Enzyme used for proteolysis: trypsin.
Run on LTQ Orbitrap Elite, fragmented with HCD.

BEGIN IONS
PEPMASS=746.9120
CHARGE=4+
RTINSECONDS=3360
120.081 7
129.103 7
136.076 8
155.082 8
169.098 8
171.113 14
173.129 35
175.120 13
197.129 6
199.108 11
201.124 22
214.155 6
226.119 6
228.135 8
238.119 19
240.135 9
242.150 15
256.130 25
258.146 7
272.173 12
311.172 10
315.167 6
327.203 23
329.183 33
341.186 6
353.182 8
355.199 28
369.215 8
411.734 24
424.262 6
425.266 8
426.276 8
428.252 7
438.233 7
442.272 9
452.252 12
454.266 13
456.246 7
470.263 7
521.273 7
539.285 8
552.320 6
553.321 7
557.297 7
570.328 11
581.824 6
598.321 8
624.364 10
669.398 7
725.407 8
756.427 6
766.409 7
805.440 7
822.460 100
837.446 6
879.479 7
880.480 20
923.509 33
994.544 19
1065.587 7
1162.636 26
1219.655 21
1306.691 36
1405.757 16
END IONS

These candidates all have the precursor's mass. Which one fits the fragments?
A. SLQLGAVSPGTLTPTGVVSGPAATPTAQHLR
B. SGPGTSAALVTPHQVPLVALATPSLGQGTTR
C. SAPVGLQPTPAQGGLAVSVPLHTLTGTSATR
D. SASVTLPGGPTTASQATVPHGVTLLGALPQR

Option A. b and y ions matched to peaks: 22 for A, 2 for B, 4 for C and 2 for D.

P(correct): 99%
Fragment annotation:
ion	m/z
internal PG	155.08
internal PA	169.10
internal LG	171.11
a(2)	173.13
y(1)	175.12
internal TP	199.11
b(2)	201.12
internal LQ-CO	214.16
internal GPA	226.12
internal GAV	228.14
internal PGT-H2O	238.12
internal PAA	240.14
internal LQ	242.15
internal PGT	256.13
internal AVS	258.15
b(3)-H2O	311.17
internal GAVS	315.17
b(3)	329.18
internal VSPG	341.19
internal AVSP	355.20
internal PGTL	369.22
y(7)++	411.73
b(4)-H2O	424.26
y(3)	425.27
internal PAATP	438.23
b(4)	442.27
internal PTGVV	454.27
internal PGTLT	470.26
internal PAATPT	539.29
b(6)-H2O	552.32
y(4)	553.32
b(6)	570.33
y(11)++	581.82
y(5)	624.36
b(7)	669.40
y(6)	725.41
b(8)	756.43
y(7)-NH3	805.44
y(7)	822.46
y(18)++	880.48
y(8)	923.51
y(9)	994.54
y(10)	1065.59
y(11)	1162.64
y(12)	1219.66
y(13)	1306.69
y(14)	1405.76